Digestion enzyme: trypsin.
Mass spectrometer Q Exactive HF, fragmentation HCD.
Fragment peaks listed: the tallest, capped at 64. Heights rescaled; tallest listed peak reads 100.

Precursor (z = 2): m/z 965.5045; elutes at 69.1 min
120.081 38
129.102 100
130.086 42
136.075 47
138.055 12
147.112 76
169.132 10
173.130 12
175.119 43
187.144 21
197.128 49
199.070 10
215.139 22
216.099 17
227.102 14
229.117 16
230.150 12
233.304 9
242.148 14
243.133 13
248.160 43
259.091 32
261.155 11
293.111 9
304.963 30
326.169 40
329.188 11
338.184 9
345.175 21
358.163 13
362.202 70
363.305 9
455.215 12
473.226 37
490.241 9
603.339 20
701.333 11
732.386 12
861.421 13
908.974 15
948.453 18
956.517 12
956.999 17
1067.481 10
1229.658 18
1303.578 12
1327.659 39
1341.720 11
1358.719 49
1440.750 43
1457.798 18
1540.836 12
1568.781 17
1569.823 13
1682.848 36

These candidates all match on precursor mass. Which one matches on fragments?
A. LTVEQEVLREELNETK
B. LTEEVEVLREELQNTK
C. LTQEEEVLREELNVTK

Answer: B
Matched b and y ions stand at 5 for A, 15 for B and 5 for C.

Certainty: 99%
Assigned peaks: 147.112 = y1 | 248.160 = y2 | 362.202 = y3 | 603.339 = y5 | 732.386 = y6 | 861.421 = y7 | 1358.719 = y11 | 1457.798 = y12 | 908.974 = y15^2 | 215.139 = b2 | 473.226 = b4 | 701.333 = b6 | 1327.659 = b11 | 1440.750 = b12 | 1682.848 = b14 | 129.102 = y1-18 | 130.086 = y1-17 | 230.150 = y2-18 | 345.175 = y3-17 | 1341.720 = y11-17 | 1569.823 = y13-17 | 197.128 = b2-18 | 326.169 = b3-18 | 455.215 = b4-18 | 187.144 = a2 | 956.517 = parent-18^2 | 956.999 = parent-17^2 | 216.099 = internal NT | 229.117 = internal EV | 242.148 = internal LQ | 243.133 = internal EL | 259.091 = internal EE